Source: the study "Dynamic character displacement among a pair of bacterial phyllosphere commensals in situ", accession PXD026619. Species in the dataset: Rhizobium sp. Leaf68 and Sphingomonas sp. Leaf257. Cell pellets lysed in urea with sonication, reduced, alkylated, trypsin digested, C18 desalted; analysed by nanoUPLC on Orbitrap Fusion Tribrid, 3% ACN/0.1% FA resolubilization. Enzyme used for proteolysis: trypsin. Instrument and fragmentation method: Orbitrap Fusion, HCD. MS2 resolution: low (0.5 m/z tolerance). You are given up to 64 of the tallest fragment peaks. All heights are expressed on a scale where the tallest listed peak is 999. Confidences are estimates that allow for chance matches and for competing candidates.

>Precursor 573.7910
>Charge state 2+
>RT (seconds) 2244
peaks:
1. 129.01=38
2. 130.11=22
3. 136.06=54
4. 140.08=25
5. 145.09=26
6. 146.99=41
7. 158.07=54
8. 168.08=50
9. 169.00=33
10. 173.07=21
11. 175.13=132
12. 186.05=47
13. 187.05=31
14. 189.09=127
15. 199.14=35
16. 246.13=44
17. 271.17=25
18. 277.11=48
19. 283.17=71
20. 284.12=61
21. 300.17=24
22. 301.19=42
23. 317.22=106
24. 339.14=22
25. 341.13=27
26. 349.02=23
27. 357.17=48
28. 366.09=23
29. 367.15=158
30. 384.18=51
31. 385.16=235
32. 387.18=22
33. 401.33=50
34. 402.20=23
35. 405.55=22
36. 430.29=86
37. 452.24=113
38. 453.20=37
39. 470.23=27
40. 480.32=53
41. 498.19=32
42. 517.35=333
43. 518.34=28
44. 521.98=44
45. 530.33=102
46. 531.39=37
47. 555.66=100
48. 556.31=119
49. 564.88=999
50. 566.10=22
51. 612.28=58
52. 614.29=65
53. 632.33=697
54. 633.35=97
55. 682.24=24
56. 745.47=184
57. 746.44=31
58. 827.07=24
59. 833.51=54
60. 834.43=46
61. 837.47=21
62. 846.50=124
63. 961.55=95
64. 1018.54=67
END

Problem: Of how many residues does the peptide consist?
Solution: A total of 11 residues.

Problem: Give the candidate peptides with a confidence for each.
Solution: QGDTIDSLAAR (99%)

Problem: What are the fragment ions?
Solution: 168.08 is b2-H2O+, 175.13 is y1+, 186.05 is b2+, 246.13 is y2+, 283.17 is b3-H2O+, 300.17 is y3-NH3+, 301.19 is b3+, 317.22 is y3+, 384.18 is b4-H2O+, 385.16 is b4-NH3+, 402.20 is b4+, 430.29 is y4+, 498.19 is b5-NH3+, 517.35 is y5+, 518.34 is y5+ isotope, 564.88 is precursor-H2O++, 612.28 is b6-H2O+, 614.29 is y6-H2O+, 632.33 is y6+, 633.35 is y6+ isotope, 745.47 is y7+, 746.44 is y7+ isotope, 846.50 is y8+, 961.55 is y9+, 1018.54 is y10+

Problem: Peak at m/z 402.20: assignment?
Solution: The peak at m/z 402.20 is the ion b4+, which here means the first 4 residues (QGDT), charge 1+.

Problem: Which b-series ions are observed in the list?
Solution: b2, b3 and b4.

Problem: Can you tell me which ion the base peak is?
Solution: m/z 564.88 is precursor-H2O++: the whole peptide after loss of water.

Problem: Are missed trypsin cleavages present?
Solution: None.